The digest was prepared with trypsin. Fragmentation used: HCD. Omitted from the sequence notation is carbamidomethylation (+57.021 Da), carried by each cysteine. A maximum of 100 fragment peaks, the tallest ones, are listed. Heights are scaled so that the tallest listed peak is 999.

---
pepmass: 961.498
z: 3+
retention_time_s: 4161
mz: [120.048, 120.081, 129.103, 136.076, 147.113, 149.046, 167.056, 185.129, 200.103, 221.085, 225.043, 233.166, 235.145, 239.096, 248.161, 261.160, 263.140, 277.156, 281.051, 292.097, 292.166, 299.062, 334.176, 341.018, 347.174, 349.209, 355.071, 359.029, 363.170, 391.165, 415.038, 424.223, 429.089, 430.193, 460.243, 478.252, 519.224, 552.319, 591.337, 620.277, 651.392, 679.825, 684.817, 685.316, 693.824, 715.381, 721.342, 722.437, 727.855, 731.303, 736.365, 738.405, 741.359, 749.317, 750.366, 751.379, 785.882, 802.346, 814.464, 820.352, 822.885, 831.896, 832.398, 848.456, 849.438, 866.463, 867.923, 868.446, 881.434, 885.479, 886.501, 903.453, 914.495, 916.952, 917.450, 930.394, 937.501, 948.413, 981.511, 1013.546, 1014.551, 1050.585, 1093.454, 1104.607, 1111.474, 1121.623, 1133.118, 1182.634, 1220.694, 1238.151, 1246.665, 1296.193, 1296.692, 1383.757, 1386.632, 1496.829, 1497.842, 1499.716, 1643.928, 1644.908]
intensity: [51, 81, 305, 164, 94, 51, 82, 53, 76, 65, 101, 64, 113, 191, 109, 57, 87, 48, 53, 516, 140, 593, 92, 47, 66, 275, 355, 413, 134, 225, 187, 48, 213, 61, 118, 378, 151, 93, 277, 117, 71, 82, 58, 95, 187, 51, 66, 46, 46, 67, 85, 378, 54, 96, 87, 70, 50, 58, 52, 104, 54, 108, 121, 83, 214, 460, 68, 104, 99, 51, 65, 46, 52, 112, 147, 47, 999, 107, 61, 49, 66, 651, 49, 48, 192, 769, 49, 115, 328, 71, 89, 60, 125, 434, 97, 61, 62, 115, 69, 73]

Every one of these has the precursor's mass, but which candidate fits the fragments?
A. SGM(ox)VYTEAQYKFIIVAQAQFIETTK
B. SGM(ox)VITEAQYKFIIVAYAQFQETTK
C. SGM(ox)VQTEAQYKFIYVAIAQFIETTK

Choice C (SGM(ox)VQTEAQYKFIYVAIAQFIETTK). Matches among the b and y ions: 13 for A, 9 for B and 32 for C.

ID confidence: near certain
Peaks accounted for: imm F (120.08), y1-H2O (129.10), imm Y (136.08), y1 (147.11), internal-AI (185.13), internal-AQ (200.10), internal-FI-CO (233.17), internal-YV-CO (235.15), y2 (248.16), internal-FI (261.16), internal-YV (263.14), internal-IY (277.16), b3 (292.10), internal-YK (292.17), internal-YVA (334.18), internal-AQF (347.17), y3 (349.21), a4 (363.17), b4 (391.17), internal-FIY (424.22), internal-QTEA (430.19), y4-H2O (460.24), y4 (478.25), b5 (519.22), internal-YKFI (552.32), y5 (591.34), b6 (620.28), b12-H2O++ (684.82), b12-NH3++ (685.32), b12++ (693.82), b7-H2O (731.30), y6 (738.41), b13-H2O++ (741.36), b7 (749.32), b13++ (750.37), b8-H2O (802.35), b8 (820.35), b14-H2O++ (822.89), b14++ (831.90), b14++ 13C (832.40), y7-H2O (848.46), y7-NH3 (849.44), y7 (866.46), b15++ (881.43), y15++ (886.50), b16++ (916.95), b16++ 13C (917.45), b9-H2O (930.39), y8 (937.50), b9 (948.41), y9 (1050.59), b10 (1111.47), y10 (1121.62), y20++ (1182.63), y11 (1220.69), y21-NH3++ (1238.15), y21++ (1246.67), y22++ (1296.19), y22++ 13C (1296.69), y12 (1383.76), b12 (1386.63), y13 (1496.83), y13 13C (1497.84), b13 (1499.72)